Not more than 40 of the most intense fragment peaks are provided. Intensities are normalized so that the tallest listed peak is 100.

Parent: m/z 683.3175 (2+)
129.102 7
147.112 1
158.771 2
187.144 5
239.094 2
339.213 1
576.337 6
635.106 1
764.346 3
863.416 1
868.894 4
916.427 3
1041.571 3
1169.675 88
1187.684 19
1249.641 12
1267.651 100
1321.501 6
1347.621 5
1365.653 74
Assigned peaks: y1 +K 147.112 | y1-H2O 129.102
Call: KEDVNFQDNEK [60%]

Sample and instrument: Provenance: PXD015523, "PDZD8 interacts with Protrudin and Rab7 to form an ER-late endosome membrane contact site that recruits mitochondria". Organism: Homo sapiens. Recorded for this sample: strain: HCT116; material: cells; treatment: DSP crosslinking; extract: immunoprecipitation, on-bead tryptic digest. The peptides come from proteins digested with trypsin. Run on Q Exactive Plus. Processing: isotope clusters collapsed and converted to charge 1; other peaks left as measured.